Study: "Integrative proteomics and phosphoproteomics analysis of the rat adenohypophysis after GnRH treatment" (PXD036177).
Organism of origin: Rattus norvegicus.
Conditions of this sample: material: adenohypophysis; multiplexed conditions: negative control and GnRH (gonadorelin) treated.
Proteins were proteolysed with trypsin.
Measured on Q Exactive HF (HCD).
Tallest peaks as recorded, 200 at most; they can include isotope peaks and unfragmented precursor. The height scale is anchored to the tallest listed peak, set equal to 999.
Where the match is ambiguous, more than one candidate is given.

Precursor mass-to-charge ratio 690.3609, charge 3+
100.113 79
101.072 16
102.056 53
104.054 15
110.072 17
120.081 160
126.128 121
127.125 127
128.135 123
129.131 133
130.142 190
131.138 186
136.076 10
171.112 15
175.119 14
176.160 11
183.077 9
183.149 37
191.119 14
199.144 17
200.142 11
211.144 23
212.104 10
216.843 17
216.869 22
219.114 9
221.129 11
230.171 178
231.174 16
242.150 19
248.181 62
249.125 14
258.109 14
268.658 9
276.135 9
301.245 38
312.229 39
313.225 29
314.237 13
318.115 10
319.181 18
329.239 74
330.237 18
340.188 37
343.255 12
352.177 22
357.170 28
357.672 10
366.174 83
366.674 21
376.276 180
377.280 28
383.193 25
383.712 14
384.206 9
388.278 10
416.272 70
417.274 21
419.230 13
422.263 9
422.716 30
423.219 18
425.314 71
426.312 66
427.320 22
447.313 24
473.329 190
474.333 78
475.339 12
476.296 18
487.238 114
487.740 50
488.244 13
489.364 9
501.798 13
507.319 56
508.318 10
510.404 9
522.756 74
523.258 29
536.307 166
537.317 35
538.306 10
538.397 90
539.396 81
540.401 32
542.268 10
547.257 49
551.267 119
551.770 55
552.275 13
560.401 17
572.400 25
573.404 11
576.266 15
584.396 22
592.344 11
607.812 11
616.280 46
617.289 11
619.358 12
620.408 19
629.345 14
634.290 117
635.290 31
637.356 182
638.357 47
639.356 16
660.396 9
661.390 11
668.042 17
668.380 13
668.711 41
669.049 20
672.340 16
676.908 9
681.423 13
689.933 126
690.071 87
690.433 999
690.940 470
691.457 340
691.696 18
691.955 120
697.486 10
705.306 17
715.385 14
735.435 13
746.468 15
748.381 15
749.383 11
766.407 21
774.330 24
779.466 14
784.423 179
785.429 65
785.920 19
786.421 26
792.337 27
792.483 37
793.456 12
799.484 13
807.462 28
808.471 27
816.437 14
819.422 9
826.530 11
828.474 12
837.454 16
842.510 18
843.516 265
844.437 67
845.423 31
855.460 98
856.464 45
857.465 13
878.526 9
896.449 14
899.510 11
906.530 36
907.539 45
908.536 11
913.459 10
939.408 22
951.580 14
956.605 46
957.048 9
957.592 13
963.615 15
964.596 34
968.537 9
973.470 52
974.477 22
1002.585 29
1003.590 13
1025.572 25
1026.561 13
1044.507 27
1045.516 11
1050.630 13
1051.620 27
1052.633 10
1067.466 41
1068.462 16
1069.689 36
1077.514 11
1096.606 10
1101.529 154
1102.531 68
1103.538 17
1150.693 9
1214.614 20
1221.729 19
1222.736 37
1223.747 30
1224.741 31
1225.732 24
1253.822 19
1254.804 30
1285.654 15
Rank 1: (+229.16)-SDDSPLEAGLAFTC(+57.02)K(+229.16)
Certainty: very high
Modifications: a TMT 6/10/11-plex tag on the N-terminus, carbamidomethylation on C14 and a TMT 6/10/11-plex tag on K15
Elemental formula: C84[13C]8H147N19[15N]2O30S
Calculated mass: 2068.0553 Da
Error: +2.7 ppm
Protein: Sarcosine dehydrogenase, mitochondrial (Sardh, Q64380)
Taxon: Rattus norvegicus
Observed mass: 2068.061 Da
Stretches of unproven order: S1-D2, P5-E7
Labelled peaks: {"376.276": "y1", "536.307": "y2", "268.658": "y2++", "637.356": "y3", "319.181": "y3++", "784.423": "y4", "855.460": "y5", "968.537": "y6", "1025.572": "y7", "1096.606": "y8", "819.422": "y13++", "547.257": "b3", "634.290": "b4", "973.470": "b7", "1044.507": "b8", "1101.529": "b9", "1214.614": "b10", "1285.654": "b11", "766.407": "y4-H2O", "383.712": "y4-H2O++", "384.206": "y4-NH3++", "837.454": "y5-H2O", "419.230": "y5-H2O++", "616.280": "b4-H2O", "242.150": "internal AGL", "258.109": "internal EAG", "340.188": "internal PLE", "102.056": "immonium E", "120.081": "immonium F", "230.171": "whole tag", "126.128": "reporter ion", "127.125": "reporter ion", "128.135": "reporter ion", "129.131": "reporter ion", "130.142": "reporter ion", "131.138": "reporter ion", "231.174": "whole tag 13C", "377.280": "y1 13C", "635.290": "b4 13C", "638.357": "y3 13C", "639.356": "y3 13C2", "785.429": "y4 13C", "856.464": "y5 13C", "857.465": "y5 13C2", "974.477": "b7 13C", "1045.516": "b8 13C", "1102.531": "b9 13C", "1103.538": "b9 13C2"}
Probably mixed in: (+229.16)-VSPFFVPK(+229.16), charge 2, m/z 689.93; its peaks: b2 416.272, y2 473.329, y3 572.400, b4 660.396, b5 807.462, b6 906.530, b7 1003.590